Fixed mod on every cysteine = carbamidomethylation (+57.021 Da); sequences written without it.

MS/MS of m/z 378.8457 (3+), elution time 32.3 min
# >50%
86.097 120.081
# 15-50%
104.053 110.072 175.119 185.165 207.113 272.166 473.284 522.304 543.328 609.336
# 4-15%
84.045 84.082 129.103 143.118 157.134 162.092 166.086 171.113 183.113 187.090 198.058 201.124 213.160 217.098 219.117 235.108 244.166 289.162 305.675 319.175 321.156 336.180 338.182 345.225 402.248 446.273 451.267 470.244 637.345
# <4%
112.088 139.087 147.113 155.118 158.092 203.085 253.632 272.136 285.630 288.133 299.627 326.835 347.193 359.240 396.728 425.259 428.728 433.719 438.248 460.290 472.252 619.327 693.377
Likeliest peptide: M[Oxidation]MVM[Oxidation]HAINR
Confidence: tentative
Other contenders: MM[Oxidation]VM[Oxidation]HAINR, tentative
The peaks do not settle the modification site.
Source protein: Elongation factor G (fusA, A1B023)
Species: Paracoccus denitrificans
Precursor neutral mass: 1133.515 Da
Fragment assignments for the first candidate:
175.119: y1
289.162: y2
402.248: y3
473.284: y4
305.675: y5(2+)
428.728: y7(2+)
158.092: y1-NH3
272.136: y2-NH3
693.377: y6-CH4SO
396.728: y7-CH4SO(2+)
86.097: imm(L/I)
104.053: imm(M)
110.072: imm(H)
112.088: imm(R-NH3)

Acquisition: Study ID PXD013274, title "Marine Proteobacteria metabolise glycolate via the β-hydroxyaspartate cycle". The sample was prepared from Paracoccus denitrificans PD1222. Sample details: strain: PD1222; material: cells; time: mid-exponential phase; extract: SDS lysate, tryptic peptides (SP3). Proteins were proteolysed with trypsin. Mass spectrometer: Q Exactive.